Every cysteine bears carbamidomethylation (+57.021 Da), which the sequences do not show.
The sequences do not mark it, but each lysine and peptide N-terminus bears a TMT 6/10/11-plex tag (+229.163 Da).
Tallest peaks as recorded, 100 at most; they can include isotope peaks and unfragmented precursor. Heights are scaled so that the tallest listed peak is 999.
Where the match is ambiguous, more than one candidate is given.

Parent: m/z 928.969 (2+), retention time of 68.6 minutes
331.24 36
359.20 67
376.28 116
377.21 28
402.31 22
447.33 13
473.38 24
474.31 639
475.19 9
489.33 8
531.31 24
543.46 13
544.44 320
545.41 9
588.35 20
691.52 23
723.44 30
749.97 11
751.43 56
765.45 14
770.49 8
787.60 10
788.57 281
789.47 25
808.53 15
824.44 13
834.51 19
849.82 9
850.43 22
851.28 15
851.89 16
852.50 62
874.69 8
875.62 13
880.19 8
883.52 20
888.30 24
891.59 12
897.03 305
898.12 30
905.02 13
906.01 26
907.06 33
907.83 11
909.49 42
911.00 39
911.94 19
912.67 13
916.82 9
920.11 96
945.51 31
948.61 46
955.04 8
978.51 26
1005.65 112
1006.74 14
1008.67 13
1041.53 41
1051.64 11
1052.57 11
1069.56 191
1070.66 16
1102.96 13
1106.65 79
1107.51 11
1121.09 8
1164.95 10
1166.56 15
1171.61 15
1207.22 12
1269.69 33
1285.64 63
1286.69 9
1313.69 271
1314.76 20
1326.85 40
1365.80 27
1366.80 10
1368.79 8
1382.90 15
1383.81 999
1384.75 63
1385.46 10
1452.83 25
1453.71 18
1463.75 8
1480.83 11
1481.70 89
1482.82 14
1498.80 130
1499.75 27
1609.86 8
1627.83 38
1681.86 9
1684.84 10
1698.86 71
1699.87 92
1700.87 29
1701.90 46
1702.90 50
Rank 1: EN[Deamidated]GGYTGCPFPAK - probable, 95%
PTMs: deamidation on N2; Explained intensity: 74%; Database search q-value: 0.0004; From protein: Helicase MOV-10 (MOV10, Q9HCE1); Observed mass: 1855.923 Da; Order taken from the database: P11-A12
Peak labels:
- a1, 331.24
- b1, 359.20
- y1, 376.28
- y1 isotope, 377.21
- b2, 474.31
- b2 isotope, 475.19
- b3, 531.31
- y3, 544.44
- y3 isotope, 545.41
- b4, 588.35
- y4, 691.52
- a5, 723.44
- b5, 751.43
- y5, 788.57
- y5 isotope, 789.47
- b6, 852.50
- b7, 909.49
- precursor-H2O^2, 920.11
- y6, 948.61
- y7, 1005.65
- y7 isotope, 1006.74
- a8, 1041.53
- b8, 1069.56
- b8 isotope, 1070.66
- y8, 1106.65
- y8 isotope, 1107.51
- y9, 1269.69
- a10, 1285.64
- b10, 1313.69
- b10 isotope, 1314.76
- y10, 1326.85
- y11-H2O, 1365.80
- y11, 1383.81
- y11 isotope, 1384.75
- b12, 1481.70
- b12 isotope, 1482.82
- y12, 1498.80
- y12 isotope, 1499.75

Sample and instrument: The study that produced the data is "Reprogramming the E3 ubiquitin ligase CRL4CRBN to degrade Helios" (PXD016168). Material from Homo sapiens was analysed. Experimental condition: run type: fraction series; strain: Jurkat; material: cells; health: T-cell acute lymphoblastic leukemia cell line; time: 4 hours; tmt channels: vehicle (DMSO) x3, ALV1 1 µM, ALV2 1 µM; fraction: 11. Digestion was done with trypsin. MS instrument: Orbitrap Fusion Lumos | fragmentation: CID. Fragments were measured at unit resolution, so match them within 0.5 m/z.